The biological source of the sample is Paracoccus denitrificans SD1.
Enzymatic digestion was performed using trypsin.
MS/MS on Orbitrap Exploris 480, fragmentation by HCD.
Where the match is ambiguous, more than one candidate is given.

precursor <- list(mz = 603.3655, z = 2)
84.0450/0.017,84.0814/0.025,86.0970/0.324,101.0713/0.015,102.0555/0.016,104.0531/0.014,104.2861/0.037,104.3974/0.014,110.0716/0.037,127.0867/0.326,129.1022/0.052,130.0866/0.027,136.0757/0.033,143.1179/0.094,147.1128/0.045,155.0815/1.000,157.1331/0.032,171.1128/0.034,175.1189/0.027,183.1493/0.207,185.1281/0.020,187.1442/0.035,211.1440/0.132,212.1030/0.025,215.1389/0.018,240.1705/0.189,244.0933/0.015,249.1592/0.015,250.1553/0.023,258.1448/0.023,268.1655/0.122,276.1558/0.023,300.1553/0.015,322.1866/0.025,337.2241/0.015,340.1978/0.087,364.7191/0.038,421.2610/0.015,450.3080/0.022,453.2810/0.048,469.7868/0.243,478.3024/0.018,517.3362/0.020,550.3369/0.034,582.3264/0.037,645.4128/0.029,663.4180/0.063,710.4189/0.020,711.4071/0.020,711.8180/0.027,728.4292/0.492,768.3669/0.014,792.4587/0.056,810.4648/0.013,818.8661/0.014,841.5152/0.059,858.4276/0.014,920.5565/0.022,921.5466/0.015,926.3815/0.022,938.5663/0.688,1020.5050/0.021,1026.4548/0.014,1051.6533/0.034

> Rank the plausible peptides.
GPIPLPNKIEK
Confidence: 99%

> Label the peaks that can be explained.
imm E-H2O (84.0450), imm K-NH3 (84.0814), imm L/I (86.0970), imm E (102.0555), a2+ (127.0867), y1-H2O+ (129.1022), y1-NH3+ (130.0866), y1+ (147.1128), b2+ (155.0815), internal-PI-CO (183.1493), internal-PI (211.1440), internal-PN (212.1030), a3+ (240.1705), b3-H2O+ (250.1553), y2-H2O+ (258.1448), b3+ (268.1655), y2+ (276.1558), internal-PNK (340.1978), y6++ (364.7191), y7++ (421.2610), a5+ (450.3080), internal-LPNK (453.2810), y8++ (469.7868), b5+ (478.3024), y4+ (517.3362), internal-PLPNK (550.3369), internal-PNKIE (582.3264), internal-PLPNKI (663.4180), y6-H2O+ (710.4189), y6-NH3+ (711.4071), y6+ (728.4292), y7+ (841.5152), y8-H2O+ (920.5565), y8-NH3+ (921.5466), y8+ (938.5663), y9+ (1051.6533)

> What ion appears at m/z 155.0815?
m/z 155.0815, ion b2+, the first 2 residues (GP), charge 1+.